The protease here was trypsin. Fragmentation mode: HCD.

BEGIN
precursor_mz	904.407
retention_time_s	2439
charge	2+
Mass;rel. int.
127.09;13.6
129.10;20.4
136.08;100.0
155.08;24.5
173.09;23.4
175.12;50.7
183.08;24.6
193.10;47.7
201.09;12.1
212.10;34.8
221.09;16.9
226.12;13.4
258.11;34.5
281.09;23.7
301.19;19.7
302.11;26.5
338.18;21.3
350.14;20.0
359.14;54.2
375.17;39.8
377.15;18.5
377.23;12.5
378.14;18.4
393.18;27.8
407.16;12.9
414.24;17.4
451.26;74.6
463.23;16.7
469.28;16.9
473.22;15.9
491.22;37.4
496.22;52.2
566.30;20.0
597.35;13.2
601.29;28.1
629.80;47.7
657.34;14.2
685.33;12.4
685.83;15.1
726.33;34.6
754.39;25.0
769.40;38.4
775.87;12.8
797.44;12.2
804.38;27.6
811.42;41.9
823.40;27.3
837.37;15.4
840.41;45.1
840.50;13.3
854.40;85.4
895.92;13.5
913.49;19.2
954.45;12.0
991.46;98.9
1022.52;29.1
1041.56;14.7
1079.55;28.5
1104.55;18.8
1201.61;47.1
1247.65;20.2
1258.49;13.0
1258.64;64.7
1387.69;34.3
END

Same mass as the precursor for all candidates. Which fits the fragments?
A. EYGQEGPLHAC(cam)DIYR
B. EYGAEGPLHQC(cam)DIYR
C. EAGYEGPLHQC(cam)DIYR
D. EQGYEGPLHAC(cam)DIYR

C fits best. The matched b and y ions number 7 for A, 11 for B, 14 for C and 8 for D.

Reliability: 0.99
Annotation: y1 +R 175.12 | y2 +Y 338.18 | y3 +I 451.26 | y4 +D 566.30 | y5 +C(cam) 726.33 | y6 +Q 854.40 | y7 2+ +H 496.22 | y9 2+ +PL 601.29 | y10 2+ +G 629.80 | y12 2+ +YE 775.87 | y13 2+ +G 804.38 | b2 +EA 201.09 | b3 +G 258.11 | b9 954.45 | y6-NH3 837.37 | y11-H2O 2+ 685.33 | b2-H2O 183.08 | a2 173.09 | int. GYE 350.14 | int. GYEG 407.16 | immonium Y 136.08 | y11-H2O 2+ isotope 685.83